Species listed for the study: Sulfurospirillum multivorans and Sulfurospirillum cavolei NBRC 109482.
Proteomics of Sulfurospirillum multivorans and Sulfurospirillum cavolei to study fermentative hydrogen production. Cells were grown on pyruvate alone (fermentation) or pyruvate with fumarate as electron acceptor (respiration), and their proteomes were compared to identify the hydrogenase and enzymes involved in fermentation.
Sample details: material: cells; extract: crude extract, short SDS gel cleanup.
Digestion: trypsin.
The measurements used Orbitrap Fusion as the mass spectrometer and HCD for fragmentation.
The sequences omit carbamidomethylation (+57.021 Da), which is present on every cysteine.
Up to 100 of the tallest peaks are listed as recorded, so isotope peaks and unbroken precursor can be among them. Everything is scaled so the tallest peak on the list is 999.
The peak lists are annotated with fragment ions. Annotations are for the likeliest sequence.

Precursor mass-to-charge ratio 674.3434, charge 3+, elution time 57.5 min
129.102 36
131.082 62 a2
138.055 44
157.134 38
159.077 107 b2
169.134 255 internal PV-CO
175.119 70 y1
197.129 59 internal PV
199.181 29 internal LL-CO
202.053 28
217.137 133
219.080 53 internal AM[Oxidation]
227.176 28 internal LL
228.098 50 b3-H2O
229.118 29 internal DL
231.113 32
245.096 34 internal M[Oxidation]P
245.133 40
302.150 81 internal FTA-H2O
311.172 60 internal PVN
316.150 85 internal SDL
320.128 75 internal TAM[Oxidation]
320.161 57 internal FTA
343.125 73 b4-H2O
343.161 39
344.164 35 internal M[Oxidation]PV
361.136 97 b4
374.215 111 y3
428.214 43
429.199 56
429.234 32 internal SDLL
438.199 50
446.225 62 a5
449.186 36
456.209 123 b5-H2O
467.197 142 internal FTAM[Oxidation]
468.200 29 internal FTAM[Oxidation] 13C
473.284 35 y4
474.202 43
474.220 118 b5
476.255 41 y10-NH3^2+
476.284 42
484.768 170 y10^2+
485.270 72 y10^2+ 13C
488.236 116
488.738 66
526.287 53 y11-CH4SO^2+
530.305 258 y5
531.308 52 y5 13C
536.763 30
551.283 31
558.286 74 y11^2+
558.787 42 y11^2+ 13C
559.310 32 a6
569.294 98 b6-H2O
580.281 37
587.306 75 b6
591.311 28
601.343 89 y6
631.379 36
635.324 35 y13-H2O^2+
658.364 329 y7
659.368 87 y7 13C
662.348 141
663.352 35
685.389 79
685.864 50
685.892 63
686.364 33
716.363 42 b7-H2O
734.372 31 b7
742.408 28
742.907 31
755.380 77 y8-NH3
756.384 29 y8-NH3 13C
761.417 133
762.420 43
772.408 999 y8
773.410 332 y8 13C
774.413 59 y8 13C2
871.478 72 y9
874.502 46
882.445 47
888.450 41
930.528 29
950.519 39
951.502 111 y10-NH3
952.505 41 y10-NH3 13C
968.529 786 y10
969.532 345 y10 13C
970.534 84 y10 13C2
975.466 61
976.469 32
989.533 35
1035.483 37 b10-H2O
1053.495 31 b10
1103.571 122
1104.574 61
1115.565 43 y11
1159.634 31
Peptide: GTSDLLFTAM[Oxidation]PVNGAGVAQR (confidence 99%)
PTMs: oxidation on M10; Elemental formula: C86H141N25O29S; Precursor mass error: +1.8 ppm; Backbone bonds with an ion: 15 of 19; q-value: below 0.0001; Protein match: Porin (SMUL_3013, A0AA86DZD5); Location: 300-319; Organism: Sulfurospirillum multivorans; Observed mass: 2020.008 Da; Stretches of unproven order: G1-T2, S3-D4, T8-A9, A18-Q19